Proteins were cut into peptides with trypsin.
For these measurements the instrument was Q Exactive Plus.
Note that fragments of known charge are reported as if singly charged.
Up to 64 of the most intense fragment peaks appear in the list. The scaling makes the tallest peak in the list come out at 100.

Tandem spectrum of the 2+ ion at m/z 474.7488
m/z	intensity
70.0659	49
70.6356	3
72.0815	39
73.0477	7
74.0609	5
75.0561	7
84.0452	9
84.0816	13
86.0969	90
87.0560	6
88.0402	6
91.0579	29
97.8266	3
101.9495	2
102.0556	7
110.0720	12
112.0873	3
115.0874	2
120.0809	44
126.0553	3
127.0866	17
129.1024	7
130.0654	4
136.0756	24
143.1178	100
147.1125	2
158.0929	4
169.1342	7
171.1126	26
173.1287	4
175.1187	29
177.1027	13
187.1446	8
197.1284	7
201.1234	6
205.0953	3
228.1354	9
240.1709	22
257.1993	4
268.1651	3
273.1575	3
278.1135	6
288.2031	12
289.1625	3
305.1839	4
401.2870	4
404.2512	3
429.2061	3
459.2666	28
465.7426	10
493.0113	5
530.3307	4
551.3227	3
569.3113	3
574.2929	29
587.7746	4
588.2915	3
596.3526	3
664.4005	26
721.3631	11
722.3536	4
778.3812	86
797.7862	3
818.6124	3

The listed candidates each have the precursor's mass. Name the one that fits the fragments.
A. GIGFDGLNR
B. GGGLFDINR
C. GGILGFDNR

The answer is A.

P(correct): 0.99
Identified fragments:
86.0969,imm(L/I)
87.0560,imm(N)
88.0402,imm(D)
112.0873,imm(R-NH3)
120.0809,imm(F)
143.1178,a2
158.0929,y1-NH3
171.1126,b2
175.1187,y1
177.1027,int. GF-CO
205.0953,int. GF
228.1354,b3
289.1625,y2
459.2666,y4
465.7426,precursor-H2O++
574.2929,y5
721.3631,y6
778.3812,y7